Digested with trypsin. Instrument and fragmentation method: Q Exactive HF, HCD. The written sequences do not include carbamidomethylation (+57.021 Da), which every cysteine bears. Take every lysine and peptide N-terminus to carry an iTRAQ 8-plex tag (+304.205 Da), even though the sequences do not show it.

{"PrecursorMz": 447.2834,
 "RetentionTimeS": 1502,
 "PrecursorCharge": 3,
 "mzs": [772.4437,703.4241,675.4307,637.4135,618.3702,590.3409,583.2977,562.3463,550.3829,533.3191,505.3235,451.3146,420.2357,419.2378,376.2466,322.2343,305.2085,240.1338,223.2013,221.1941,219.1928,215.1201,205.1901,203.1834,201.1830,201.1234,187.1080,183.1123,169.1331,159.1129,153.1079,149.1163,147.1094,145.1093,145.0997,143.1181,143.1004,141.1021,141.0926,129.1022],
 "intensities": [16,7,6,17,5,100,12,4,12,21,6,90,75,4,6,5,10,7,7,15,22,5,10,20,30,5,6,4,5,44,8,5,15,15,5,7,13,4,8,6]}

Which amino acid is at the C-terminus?
Lysine, symbol K.

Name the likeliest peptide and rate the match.
DLGISVK, 0.99

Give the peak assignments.
590.3409	b3
451.3146	y1
420.2357	b1
159.1129	internal-SV-28
533.3191	b2
637.4135	y3
772.4437	b5-18
550.3829	y2
305.2085	tag ion
703.4241	b4
675.4307	a4
187.1080	internal-SV
505.3235	a2
201.1234	internal-IS
183.1123	internal-IS-18
562.3463	a3

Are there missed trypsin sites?
Missed sites: 0.

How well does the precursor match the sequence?
-3.6 ppm, based on a calculated m/z of 447.2850.